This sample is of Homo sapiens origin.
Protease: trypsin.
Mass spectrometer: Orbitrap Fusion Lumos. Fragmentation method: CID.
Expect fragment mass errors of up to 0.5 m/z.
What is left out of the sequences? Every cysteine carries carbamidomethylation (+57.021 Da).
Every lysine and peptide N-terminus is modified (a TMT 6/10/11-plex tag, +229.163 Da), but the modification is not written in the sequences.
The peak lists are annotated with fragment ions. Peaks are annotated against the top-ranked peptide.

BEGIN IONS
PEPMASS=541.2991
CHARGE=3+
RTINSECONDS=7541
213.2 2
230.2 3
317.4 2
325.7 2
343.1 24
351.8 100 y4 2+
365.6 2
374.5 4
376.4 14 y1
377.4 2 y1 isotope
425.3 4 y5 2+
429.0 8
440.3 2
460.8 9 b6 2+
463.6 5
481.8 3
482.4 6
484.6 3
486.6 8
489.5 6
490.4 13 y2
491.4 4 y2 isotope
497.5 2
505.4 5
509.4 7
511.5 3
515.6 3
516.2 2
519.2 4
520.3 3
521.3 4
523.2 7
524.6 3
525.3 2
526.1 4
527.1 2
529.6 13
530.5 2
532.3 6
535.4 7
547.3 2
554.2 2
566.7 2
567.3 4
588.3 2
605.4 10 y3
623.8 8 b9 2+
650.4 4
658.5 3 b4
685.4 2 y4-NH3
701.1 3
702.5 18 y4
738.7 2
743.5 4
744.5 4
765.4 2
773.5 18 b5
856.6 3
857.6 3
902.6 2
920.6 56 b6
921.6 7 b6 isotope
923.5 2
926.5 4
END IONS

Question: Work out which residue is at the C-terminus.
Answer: K = lysine.

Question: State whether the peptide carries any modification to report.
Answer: No modifications to list.

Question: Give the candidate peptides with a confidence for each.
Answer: LSLDDFPDNK
Reliability: confident

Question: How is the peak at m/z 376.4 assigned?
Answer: mz=376.4; ion=y1; description=the last residue (K), charge 1+

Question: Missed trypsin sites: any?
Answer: No missed sites.

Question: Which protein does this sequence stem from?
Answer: Protein TANC1 (TANC1, Q9C0D5), residues 645 to 654.

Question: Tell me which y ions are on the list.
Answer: y1, y2, y3, y4 and y5.